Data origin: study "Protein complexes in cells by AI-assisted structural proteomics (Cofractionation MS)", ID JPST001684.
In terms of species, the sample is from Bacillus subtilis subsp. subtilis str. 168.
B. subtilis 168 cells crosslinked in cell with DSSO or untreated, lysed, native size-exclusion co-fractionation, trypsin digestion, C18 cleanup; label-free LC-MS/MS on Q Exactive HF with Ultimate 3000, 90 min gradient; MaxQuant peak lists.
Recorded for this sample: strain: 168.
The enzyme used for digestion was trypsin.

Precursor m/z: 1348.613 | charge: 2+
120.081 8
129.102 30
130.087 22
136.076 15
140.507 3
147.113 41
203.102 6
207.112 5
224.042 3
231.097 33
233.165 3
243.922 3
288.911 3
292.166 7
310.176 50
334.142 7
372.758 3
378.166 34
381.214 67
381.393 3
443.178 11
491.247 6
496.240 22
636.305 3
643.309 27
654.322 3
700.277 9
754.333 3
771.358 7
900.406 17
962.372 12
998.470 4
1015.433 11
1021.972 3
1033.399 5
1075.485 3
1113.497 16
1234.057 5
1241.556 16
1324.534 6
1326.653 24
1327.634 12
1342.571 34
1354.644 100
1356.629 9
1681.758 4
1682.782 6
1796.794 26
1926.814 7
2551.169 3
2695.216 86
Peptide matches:
1. TEFLYMGRDQLPTEDEQFDAYK	almost certain, 99%
PTMs: none
Elemental formula: C120H174N28O41S
Matched intensity: 79%
Backbone bonds with an ion: 16 of 21
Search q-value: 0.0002
From protein: Phosphoenolpyruvate-protein phosphotransferase (ptsI, P08838)
Protein positions: 297-318
Observed mass: 2695.211 Da
Assignments:
120.08: F immonium
129.10: y1-18
130.09: y1-17
136.08: Y immonium
147.11: y1
203.10: a2
231.10: b2
292.17: y2-18
310.18: y2
334.14: int FDA
378.17: b3
381.21: y3
443.18: int PTED
491.25: b4
496.24: y4
636.31: b5-18
643.31: y5
654.32: b5
700.28: int PTEDEQ
754.33: y6-17
771.36: y6
900.41: y7
998.47: b8
1015.43: y8
1021.97: y17^2+
1113.50: b9
1241.56: b10
1326.65: a11
1342.57: y11
1354.64: b11
1681.76: b14
1796.79: b15